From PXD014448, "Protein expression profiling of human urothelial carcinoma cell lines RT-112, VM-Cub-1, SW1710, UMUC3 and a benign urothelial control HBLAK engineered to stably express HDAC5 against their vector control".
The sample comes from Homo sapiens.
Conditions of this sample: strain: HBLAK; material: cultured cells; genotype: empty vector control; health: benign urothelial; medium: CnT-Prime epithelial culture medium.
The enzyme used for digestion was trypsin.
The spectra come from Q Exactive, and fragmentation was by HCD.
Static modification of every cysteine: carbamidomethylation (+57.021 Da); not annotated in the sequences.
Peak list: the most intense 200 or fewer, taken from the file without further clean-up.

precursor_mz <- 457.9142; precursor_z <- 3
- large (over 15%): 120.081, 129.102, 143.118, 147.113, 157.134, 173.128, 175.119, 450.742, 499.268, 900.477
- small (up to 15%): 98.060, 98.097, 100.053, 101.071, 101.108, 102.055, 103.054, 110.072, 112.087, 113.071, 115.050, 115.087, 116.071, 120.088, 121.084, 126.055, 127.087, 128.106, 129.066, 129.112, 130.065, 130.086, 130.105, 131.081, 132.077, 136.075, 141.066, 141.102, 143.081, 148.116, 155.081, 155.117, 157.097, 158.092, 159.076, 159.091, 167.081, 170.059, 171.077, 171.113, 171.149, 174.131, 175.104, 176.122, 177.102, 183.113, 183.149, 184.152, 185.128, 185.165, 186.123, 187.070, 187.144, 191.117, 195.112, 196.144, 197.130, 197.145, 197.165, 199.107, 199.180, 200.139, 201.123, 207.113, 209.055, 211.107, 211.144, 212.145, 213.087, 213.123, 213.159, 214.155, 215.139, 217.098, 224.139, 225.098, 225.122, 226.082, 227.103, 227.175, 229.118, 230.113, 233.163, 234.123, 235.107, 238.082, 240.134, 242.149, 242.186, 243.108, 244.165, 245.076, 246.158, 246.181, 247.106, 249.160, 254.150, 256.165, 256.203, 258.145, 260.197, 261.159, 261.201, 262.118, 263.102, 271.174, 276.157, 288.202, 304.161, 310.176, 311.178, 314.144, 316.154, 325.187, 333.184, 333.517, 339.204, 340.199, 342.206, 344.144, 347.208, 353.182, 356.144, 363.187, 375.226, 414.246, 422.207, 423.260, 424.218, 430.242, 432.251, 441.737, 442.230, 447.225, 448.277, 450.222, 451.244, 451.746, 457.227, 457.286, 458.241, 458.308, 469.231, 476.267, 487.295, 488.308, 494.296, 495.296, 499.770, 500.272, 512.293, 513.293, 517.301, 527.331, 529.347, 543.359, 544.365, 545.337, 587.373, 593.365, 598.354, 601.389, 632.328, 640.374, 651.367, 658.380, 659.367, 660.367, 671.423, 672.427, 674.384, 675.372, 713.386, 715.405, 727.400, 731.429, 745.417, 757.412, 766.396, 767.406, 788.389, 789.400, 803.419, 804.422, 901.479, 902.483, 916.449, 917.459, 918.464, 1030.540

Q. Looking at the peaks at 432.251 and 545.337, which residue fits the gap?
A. It works out to 113.086, which fits leucine or isoleucine (L/I) (residue mass 113.084).

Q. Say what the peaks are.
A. 175.119 is y(1); 304.161 is y(2); 432.251 is y(3); 545.337 is y(4); 674.384 is y(5); 803.419 is y(6); 900.477 is y(7); 450.742 is y(7)++; 499.268 is y(8)++; 115.050 is b(2); 262.118 is b(3); 158.092 is y(1)-NH3; 414.246 is y(3)-H2O; 527.331 is y(4)-H2O; 441.737 is y(7)-H2O++; 442.230 is y(7)-NH3++; 234.123 is a(3); 356.144 is int PEE; 469.231 is int PEEI; 500.272 is int EEIK; 101.108 is immonium K; 102.055 is immonium E; 112.087 is immonium R-NH3; 120.081 is immonium F; 129.112 is immonium R; 121.084 is immonium F isotope; 176.122 is y(1) isotope; 451.244 is y(7)++ isotope; 451.746 is y(7)++ 2nd isotope; 499.770 is y(8)++ isotope; 804.422 is y(6) isotope; 901.479 is y(7) isotope; 902.483 is y(7) 2nd isotope

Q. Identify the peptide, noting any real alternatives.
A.
1) GGFLPPEEIKER, probability 99%

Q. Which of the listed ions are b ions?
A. b2 and b3.

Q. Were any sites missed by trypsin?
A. n = 1; after K10.